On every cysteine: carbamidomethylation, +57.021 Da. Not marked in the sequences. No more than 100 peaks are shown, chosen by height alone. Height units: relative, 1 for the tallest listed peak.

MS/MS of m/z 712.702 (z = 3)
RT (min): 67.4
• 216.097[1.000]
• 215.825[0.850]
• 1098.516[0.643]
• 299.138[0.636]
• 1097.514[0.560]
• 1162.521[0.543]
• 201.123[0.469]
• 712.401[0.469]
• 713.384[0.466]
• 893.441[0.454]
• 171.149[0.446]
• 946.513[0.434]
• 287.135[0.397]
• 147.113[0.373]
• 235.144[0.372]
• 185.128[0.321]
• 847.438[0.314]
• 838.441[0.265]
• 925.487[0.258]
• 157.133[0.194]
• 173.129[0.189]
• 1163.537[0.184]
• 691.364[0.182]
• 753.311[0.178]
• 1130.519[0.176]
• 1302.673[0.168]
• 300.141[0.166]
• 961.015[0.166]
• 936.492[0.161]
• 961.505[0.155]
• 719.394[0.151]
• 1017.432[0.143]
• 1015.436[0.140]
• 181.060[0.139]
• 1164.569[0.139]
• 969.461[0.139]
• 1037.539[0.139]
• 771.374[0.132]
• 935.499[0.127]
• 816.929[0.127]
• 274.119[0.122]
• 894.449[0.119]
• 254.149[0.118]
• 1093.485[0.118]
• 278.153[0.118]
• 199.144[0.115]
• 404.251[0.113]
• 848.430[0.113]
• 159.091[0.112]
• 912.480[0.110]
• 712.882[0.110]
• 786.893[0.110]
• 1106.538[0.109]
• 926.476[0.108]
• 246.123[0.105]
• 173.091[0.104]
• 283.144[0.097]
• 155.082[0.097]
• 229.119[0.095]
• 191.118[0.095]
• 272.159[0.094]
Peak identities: 147.113 = y1, 404.251 = y4, 719.394 = y7, 946.513 = y9, 925.487 = y17++, 961.015 = y18++, 216.097 = b2, 287.135 = b3
Call: SQAAFSELNNKVQESVSGIK
P(correct): 90%
Alternative assignments: nothing close
Mods: none | Monoisotopic mass: 2135.0859 Da | From protein: ATP-binding cassette domain-containing protein (IGS65_005305, A0AAX1K0N9) | Residues: 195-214 | Stretches of unproven order: S1-Q2, A4-K11, V12-Q13, E14-V16, S17-I19

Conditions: The sample derives from Streptococcus mutans serotype C. The proteins had been digested by trypsin. Instrument for these spectra: Q Exactive HF.